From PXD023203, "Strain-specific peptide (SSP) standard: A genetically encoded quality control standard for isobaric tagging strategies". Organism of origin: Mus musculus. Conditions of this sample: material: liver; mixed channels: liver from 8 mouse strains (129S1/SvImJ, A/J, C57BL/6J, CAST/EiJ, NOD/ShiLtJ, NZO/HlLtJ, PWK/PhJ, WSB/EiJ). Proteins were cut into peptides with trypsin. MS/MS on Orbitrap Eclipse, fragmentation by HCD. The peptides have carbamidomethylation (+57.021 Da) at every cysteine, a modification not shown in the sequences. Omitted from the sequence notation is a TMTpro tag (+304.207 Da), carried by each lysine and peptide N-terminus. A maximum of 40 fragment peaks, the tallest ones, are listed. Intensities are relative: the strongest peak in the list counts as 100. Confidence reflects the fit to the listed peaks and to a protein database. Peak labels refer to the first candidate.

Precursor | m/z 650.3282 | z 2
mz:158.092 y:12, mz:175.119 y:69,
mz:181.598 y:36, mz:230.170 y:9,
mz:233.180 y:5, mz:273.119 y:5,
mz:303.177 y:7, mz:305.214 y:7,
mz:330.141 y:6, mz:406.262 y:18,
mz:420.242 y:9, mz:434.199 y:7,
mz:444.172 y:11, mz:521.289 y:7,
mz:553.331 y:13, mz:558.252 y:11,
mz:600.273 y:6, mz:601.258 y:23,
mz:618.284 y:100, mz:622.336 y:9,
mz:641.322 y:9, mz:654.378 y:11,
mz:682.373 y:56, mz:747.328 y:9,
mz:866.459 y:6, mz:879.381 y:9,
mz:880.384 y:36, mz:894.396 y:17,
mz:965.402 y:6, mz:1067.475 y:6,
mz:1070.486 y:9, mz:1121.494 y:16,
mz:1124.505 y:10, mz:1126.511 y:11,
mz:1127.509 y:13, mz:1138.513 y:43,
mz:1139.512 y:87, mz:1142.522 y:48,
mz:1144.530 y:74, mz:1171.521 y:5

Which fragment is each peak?
175.119  y1
434.199  y4
618.284  y6
747.328  y7
894.396  y8
406.262  b1
553.331  b2
682.373  b3
866.459  b5
158.092  y1-NH3
273.119  y2-NH3
330.141  y3-NH3
600.273  y6-H2O
601.258  y6-NH3
654.378  a3
641.322  precursor-H2O++
444.172  internal-PSSGD
305.214  tag ion

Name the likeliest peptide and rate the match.
TFEPSSGDR [very strong]

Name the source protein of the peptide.
Gasdermin-D (Gsdmd, Q9D8T2), residues 240 to 248.

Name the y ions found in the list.
y1, y4, y6, y7 and y8.